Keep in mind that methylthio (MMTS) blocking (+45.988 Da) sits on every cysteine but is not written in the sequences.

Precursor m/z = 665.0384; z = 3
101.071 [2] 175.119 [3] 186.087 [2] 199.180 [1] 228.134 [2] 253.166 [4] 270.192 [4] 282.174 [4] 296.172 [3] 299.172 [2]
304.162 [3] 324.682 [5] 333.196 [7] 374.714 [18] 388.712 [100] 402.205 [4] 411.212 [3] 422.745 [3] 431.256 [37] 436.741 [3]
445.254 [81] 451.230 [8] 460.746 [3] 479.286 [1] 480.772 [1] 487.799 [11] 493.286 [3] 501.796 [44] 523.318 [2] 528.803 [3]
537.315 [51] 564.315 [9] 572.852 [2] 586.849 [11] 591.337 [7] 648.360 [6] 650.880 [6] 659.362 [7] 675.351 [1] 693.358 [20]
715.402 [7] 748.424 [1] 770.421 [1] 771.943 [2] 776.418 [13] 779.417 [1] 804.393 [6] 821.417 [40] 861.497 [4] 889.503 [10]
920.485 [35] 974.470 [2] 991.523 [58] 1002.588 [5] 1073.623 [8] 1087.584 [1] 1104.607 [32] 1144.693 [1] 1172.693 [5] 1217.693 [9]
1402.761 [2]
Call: LRPSHGQILAVQELFER
Confidence: 0.99
Calculated mass: 1992.0905 Da | Mass error: +1.4 ppm | Share of listed intensity explained: 87% | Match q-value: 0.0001 | Residues whose order the peaks leave open: L1-R2, P3-S4
Assigned peaks:
101.071,immonium Q
175.119,y1
186.087,int GQ
228.134,int VQ
253.166,b2-NH3
270.192,b2
296.172,b5++
299.172,int GQI
304.162,y2
324.682,b6++
388.712,b7++
402.205,y6-H2O++
411.212,y6++
436.741,b8-NH3++
445.254,b8++
451.230,y3
460.746,y7++
493.286,b9-NH3++
501.796,b9++
528.803,b10-NH3++
537.315,b10++
564.315,y4
586.849,b11++
591.337,b5
648.360,b6
650.880,b12++
659.362,p-NH3+++
675.351,y5-H2O
693.358,y5
715.402,b13++
748.424,a7
770.421,y13++
771.943,b14++
776.418,b7
804.393,y6-NH3
821.417,y6
889.503,b8
920.485,y7
991.523,y8
1002.588,b9
1073.623,b10
1087.584,y9-NH3
1104.607,y9
1144.693,a11
1172.693,b11
1217.693,y10
1402.761,y12

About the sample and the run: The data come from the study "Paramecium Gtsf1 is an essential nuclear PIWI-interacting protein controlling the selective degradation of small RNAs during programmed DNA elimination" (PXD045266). The sample originates from Paramecium triaurelia. Experimental condition: strain: 51; material: whole cells; time: about 1.5 h before onset of autogamy; extract: anti-FLAG immunoprecipitation. The protein sample was treated with trypsin for digestion. The data come from LTQ Orbitrap Elite.